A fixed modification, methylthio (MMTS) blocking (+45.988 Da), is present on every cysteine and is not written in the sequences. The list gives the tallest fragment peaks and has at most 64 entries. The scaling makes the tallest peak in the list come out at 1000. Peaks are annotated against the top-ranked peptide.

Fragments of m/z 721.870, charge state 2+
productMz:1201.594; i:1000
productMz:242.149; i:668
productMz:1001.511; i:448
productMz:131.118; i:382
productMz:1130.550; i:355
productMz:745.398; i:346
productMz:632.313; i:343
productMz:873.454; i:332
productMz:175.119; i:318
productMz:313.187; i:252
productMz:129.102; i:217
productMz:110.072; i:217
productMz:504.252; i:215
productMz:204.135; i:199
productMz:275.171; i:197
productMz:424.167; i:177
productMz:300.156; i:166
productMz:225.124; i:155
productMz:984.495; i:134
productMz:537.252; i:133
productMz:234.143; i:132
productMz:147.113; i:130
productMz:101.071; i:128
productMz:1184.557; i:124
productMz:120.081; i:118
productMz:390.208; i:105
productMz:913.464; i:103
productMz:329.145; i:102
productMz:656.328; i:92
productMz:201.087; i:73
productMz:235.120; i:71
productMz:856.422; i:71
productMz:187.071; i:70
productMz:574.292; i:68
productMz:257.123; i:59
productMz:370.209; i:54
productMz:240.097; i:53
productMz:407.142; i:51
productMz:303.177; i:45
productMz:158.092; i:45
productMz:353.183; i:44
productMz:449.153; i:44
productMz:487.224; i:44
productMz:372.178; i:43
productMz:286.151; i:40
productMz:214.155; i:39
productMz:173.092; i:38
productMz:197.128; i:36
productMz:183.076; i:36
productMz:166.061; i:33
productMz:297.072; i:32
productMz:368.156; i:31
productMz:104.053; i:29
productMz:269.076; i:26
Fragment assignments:
y1 +R: 175.119
y2 +Q: 303.177
y3 +S: 390.208
y4 +N: 504.252
y5 +Q: 632.313
y6 +L: 745.398
y7 +Q: 873.454
y8 +Q: 1001.511
y9 +E: 1130.550
y10 +A: 1201.594
b2 +LQ: 242.149
b3 +A: 313.187
y1-NH3: 158.092
y2-NH3: 286.151
y4-NH3: 487.224
y7-NH3: 856.422
y8-NH3: 984.495
y10-NH3: 1184.557
y11-H2O++: 656.328
b2-NH3: 225.124
a2: 214.155
int AE-CO: 173.092
int AE-H2O: 183.076
int AE: 201.087
int QQ: 257.123
int QAE: 329.145
int QQL: 370.209
immonium Q: 101.071
Hits:
- LQAEQQLQNSQR [99%]
Modifications: none
Elemental formula: C58H99N21O22
Calculated monoisotopic mass: 1441.7274 Da
Bond coverage: 10 of 11
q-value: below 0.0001
Species: Gallus gallus
Measured neutral mass: 1441.725 Da

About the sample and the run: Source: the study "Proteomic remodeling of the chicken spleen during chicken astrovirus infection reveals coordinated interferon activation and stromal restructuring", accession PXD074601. The origin of the sample is Gallus gallus. The sample: strain: specific-pathogen-free White Leghorn; material: spleen; time: 4 days post-infection. The digest was prepared with trypsin. For these measurements the instrument was Q Exactive.